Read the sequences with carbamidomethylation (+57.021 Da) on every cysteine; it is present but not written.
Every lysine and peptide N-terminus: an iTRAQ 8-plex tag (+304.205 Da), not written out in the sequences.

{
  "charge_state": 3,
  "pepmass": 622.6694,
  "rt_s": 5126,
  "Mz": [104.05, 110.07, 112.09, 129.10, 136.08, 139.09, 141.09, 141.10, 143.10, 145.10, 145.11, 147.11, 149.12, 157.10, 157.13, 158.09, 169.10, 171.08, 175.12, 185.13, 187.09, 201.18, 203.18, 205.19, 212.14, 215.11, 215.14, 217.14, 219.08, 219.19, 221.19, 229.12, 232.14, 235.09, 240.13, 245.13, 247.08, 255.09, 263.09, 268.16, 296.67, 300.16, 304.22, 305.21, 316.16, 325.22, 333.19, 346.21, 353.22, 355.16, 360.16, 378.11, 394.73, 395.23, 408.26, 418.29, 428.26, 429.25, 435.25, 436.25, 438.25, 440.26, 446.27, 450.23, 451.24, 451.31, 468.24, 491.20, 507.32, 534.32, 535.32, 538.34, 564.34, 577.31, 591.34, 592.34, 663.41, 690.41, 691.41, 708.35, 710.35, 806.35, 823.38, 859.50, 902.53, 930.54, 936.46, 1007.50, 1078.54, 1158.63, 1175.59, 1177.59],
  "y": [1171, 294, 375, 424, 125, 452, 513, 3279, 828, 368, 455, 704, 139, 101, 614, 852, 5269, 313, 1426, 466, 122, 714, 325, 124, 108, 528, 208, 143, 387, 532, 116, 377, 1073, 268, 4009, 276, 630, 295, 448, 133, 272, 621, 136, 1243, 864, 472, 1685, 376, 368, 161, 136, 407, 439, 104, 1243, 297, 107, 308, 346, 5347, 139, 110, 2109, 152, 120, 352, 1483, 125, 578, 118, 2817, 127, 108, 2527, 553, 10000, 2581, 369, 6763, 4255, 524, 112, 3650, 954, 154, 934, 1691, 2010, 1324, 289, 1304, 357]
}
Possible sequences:
1. MVGVPAALDMMLTGR (secure)
Modified residues: only the fixed ones | Elemental formula: C73[13C]7H140N21[15N]O22S3 | Calculated monoisotopic mass: 1864.9880 Da | Error: -0.9 ppm | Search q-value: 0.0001 | Observed mass: 1864.986 Da | Residues whose order the peaks leave open: none
Fragment assignments:
- 592.34: b3+
- 691.41: b4+
- 436.25: b1+
- 169.10: int PA
- 708.35: y6+
- 240.13: int PAA
- 823.38: y7+
- 141.10: int PA-CO
- 535.32: b2+
- 663.41: a4+
- 577.31: y5+
- 446.27: y4+
- 1007.50: y9+
- 936.46: y8+
- 333.19: y3+
- 468.24: int PAALD
- 175.12: y1+
- 1078.54: y10+
- 1175.59: y11+
- 408.26: a1+
- 104.05: immonium M
- 232.14: y2+
- 859.50: b6+
- 930.54: b7+
- 316.16: y3-NH3+
- 158.09: y1-NH3+
- 247.08: int DM
- 300.16: int ALD
- 157.13: int AL-CO
- 507.32: a2+
- 215.11: y2-NH3+
- 185.13: int AL
- 263.09: int MM
- 129.10: int VG-CO
- 378.11: int DMM
- 219.08: int DM-CO
- 229.12: int LD
- 112.09: immonium R-NH3
- 353.22: int VGVP
- 429.25: y4-NH3+
- 245.13: int ML
- 235.09: int MM-CO
- 215.14: int LT
- 217.14: int ML-CO
- 360.16: int LDM
- 491.20: int LDMM
- 806.35: y7-NH3+
- 428.26: y4-H2O+
- 157.10: int VG

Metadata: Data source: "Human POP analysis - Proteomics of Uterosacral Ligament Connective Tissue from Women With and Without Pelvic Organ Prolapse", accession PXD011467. The sample was obtained from Homo sapiens. Recorded for this sample: material: uterosacral ligament connective tissue. The proteins underwent trypsin digestion. The peptides were measured on Q Exactive.